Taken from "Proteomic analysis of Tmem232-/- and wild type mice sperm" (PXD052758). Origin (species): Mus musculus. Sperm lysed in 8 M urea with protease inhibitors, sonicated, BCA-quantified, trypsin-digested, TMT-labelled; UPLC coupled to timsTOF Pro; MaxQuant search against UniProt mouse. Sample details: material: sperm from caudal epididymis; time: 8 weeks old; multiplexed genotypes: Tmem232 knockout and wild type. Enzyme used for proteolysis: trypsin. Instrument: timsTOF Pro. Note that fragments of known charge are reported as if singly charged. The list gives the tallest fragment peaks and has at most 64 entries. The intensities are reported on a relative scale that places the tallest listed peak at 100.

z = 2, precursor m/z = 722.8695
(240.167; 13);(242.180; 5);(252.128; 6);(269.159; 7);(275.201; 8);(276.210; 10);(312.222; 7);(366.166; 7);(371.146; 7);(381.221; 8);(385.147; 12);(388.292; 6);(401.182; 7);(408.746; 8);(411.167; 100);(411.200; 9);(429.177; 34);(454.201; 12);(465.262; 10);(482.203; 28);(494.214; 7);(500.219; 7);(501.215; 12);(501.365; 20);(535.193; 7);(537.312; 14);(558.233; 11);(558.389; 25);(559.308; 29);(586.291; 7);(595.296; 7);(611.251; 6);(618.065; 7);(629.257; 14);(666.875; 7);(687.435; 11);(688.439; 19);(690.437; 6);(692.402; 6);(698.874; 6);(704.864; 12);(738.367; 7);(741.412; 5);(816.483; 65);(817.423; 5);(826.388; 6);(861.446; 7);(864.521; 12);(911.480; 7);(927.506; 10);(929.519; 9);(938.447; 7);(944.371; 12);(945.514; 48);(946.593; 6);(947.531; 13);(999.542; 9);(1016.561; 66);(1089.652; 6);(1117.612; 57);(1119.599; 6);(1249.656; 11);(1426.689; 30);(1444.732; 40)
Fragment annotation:
* 388.292 = y3
* 558.389 = y5
* 687.435 = y6
* 816.483 = y7
* 408.746 = y7^2
* 945.514 = y8
* 1016.561 = y9
* 1117.612 = y10
* 559.308 = y10^2
* 429.177 = b4
* 500.219 = b5
* 629.257 = b6
* 944.371 = b9
* 927.506 = y8-18
* 999.542 = y9-17
* 411.167 = b4-18
* 482.203 = b5-18
* 611.251 = b6-18
* 401.182 = a4
* 1444.732 = prec
Rank 1: VN(-17.03)MTAEEEGLLKK (confidence 70%)
Measured neutral mass: 1443.724 Da